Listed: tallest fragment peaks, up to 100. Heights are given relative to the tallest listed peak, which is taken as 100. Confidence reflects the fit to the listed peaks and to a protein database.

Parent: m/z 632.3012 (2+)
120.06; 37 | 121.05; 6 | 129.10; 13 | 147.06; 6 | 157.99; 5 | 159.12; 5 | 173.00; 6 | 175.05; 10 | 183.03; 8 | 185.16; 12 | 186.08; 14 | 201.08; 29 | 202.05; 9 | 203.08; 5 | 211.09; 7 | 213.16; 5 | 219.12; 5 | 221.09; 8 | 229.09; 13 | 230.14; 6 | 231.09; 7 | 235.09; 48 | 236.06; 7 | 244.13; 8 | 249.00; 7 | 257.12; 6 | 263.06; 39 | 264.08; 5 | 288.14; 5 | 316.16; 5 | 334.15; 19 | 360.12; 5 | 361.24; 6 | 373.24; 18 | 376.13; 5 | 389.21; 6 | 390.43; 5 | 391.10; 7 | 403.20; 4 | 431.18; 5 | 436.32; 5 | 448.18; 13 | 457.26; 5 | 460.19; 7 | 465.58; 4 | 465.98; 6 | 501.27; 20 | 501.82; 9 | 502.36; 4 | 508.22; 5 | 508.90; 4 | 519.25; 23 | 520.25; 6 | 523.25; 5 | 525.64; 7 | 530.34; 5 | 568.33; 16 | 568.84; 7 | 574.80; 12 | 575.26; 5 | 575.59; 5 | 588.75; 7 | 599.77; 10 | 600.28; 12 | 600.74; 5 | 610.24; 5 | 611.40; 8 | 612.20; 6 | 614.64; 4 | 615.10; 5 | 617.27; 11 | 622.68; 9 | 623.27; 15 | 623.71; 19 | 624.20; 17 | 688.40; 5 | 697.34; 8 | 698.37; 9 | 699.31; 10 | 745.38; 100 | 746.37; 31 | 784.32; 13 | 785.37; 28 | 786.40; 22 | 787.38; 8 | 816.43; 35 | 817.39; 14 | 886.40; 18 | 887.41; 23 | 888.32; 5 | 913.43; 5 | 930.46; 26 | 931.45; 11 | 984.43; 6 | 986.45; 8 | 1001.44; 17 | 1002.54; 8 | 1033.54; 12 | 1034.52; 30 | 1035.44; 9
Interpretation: DFANAPEESRK (confidence 99%)
PTMs: none
Calculated mass: 1262.5891 Da
Precursor mass error: -1.0 ppm
Matched intensity: 42%
Cleavages seen: 6 of 10
Observed mass: 1262.588 Da
Residues whose order the peaks leave open: P6-R10
Matched peaks: y1 147.06; y6 745.38; y7 816.43; y8 930.46; y9 1001.44; y10++ 574.80; b2 263.06; b3 334.15; b4 448.18; y1-H2O 129.10; y8-NH3 913.43; y9-NH3 984.43; b3-H2O 316.16; b4-NH3 431.18; a2 235.09; y3-NH3 or y6++ 373.24; y4 or b5 519.25; parent-H2O++ 623.27; immonium F 120.06; y6 13C 746.37; y7 13C 817.39; y8 13C 931.45; y9 13C 1002.54

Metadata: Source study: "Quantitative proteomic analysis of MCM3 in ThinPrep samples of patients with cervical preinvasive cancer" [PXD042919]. The sample under study is from Homo sapiens. Experimental condition: material: cervical cytology cells (ThinPrep liquid-based sample); method: Orbitrap Fusion, DDA. Digestion was done with trypsin. Fragment masses are of low resolution, good to about 0.5 m/z.